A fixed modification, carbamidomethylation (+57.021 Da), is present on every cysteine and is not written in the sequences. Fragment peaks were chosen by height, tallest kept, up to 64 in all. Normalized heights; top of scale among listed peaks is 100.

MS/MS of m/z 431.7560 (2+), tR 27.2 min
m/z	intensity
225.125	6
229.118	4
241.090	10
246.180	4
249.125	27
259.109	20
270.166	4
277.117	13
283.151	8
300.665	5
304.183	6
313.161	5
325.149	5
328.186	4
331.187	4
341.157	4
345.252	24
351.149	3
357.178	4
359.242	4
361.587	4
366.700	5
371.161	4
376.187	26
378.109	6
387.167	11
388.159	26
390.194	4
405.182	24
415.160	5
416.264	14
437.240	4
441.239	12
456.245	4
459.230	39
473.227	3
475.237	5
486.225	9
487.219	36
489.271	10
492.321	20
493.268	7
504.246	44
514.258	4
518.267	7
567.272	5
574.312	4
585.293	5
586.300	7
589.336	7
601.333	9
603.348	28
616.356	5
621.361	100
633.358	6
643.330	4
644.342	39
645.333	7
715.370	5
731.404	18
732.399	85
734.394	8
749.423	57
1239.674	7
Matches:
  LQEFVVK, confident, 98%
Mods: none
Molecular formula: C41H67N9O11
Monoisotopic mass: 861.4960 Da
Backbone bonds with an ion: 5 of 6
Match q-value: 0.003
Measured neutral mass: 861.497 Da
Order not fixed by the main ion series: V6-K7
Ions assigned:
225.125	b2-NH3
246.180	y2
345.252	y3
366.700	y6-NH3++
376.187	int. EFV
387.167	int. QEF-H2O
405.182	int. QEF
492.321	y4
504.246	int. QEFV
518.267	b4
603.348	y5-H2O
621.361	y5
731.404	y6-H2O
732.399	y6-NH3
749.423	y6

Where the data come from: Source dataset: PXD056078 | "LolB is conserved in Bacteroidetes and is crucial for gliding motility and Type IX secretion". The sample originates from Flavobacterium johnsoniae. enzyme=trypsin. Mass spectrometer: timsTOF Pro.